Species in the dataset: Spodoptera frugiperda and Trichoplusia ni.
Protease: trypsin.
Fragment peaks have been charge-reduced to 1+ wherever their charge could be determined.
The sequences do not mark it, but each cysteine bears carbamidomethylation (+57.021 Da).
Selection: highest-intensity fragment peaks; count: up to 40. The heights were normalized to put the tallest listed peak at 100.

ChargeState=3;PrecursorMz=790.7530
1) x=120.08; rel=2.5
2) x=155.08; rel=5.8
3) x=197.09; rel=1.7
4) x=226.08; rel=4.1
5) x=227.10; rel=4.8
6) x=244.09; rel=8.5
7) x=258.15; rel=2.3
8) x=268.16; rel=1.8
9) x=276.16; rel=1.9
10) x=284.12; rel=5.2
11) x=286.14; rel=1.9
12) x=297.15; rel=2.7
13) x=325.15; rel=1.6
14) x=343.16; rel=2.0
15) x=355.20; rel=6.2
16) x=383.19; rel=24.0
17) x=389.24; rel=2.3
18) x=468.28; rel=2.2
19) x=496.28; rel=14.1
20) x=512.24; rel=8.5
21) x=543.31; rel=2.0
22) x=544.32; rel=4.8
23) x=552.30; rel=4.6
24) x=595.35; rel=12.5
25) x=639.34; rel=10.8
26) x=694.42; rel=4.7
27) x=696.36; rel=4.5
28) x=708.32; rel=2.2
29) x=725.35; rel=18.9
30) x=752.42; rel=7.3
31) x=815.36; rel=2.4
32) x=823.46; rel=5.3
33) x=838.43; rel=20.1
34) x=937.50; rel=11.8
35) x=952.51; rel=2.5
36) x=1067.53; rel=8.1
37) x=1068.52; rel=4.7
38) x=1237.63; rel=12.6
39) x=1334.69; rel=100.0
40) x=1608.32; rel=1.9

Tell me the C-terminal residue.
K, that is, lysine.

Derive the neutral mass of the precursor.
Take the m/z, subtract 1.00728, multiply what remains by 3, and you get 2369.237 Da.

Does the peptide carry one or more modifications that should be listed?
Negative.

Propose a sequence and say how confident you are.
ENVPEGVIVVPGLDEAISYIEK (0.99)

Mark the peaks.
155.08 internal PG, 226.08 b2-H2O, 227.10 internal PE, 244.09 b2, 258.15 y2-H2O, 268.16 internal PGL, 276.16 y2, 284.12 internal PEG, 286.14 internal EGV, 325.15 b3-H2O, 343.16 b3, 383.19 internal VPEG, 389.24 y3, 496.28 internal PEGVI, 512.24 internal PGLDE, 552.30 y4, 595.35 internal PEGVIV, 639.34 y5, 708.32 b7-NH3, 725.35 b7, 752.42 y6, 823.46 y7, 838.43 b8, 937.50 b9, 952.51 y8, 1067.53 y9, 1237.63 y11, 1334.69 y12

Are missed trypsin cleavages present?
Missed cleavages: none.

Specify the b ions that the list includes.
b2, b3, b7, b8 and b9.